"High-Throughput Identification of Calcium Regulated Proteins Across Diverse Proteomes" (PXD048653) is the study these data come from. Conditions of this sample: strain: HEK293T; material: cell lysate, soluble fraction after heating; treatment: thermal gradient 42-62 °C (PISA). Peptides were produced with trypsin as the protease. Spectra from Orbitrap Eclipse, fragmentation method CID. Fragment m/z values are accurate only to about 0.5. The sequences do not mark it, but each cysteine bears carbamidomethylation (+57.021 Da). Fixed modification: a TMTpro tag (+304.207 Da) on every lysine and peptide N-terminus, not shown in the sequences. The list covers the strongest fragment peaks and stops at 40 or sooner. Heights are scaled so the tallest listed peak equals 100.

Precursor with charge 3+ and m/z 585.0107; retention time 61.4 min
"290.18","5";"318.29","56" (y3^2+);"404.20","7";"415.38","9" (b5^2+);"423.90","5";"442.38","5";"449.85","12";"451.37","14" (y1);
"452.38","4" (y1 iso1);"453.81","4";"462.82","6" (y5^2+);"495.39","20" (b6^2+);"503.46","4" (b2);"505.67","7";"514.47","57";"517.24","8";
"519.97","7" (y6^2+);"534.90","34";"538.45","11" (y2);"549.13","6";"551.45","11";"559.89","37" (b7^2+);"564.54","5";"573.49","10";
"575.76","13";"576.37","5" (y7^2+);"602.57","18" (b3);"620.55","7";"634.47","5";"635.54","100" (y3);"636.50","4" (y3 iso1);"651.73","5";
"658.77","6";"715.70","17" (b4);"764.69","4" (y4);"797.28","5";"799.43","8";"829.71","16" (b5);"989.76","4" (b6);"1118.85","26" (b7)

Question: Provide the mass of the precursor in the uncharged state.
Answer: Neutral mass = 3 × (m/z − 1.00728) = 1752.010 Da.

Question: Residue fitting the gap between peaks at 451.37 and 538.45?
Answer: Observed difference: 87.08. Matching residue: serine (S). Residue mass: 87.03.

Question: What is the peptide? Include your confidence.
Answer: VVVLNCEPSK (fairly confident)

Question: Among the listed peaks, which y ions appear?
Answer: y1, y2, y3, y4, y5, y6 and y7.

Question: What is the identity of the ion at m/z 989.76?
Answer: You are looking at b6 at m/z 989.76, which corresponds to the first 6 residues (VVVLNC), charge 1+.

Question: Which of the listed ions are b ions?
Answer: b2, b3, b4, b5, b6 and b7.

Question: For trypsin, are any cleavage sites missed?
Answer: The peptide contains none.